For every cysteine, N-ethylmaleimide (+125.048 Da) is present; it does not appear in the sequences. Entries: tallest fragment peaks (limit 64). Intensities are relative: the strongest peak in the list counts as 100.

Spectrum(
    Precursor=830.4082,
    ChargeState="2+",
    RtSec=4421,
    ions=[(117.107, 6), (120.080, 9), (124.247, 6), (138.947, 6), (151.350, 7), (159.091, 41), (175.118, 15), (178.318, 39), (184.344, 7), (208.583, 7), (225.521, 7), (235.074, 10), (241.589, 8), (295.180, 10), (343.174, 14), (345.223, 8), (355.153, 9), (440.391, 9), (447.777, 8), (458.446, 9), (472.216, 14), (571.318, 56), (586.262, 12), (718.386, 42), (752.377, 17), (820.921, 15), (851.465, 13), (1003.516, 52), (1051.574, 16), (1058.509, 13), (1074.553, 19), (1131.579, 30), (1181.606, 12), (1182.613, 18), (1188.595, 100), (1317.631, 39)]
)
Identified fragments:
ion	m/z
y1	175.118
y3	345.223
y5	571.318
y6	718.386
y9	1003.516
y10	1074.553
y11	1131.579
y12	1188.595
y13	1317.631
b3	343.174
b4	472.216
b6	586.262
Imm-F	120.080
Imm-W	159.091
Best match: VGWEGGAGDIFPEAVR (prob. 0.99)
PTMs: none
Explained intensity: 64%
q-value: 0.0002
Species: Rhodotorula toruloides
Measured neutral mass: 1658.802 Da

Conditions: The study's record names Yarrowia lipolytica and Rhodotorula toruloides. Sample details: strain: IFO0880; material: cells; method: label-free data-dependent acquisition, Orbitrap Fusion Lumos. Protease for the digest: trypsin. The spectra were recorded with HCD fragmentation.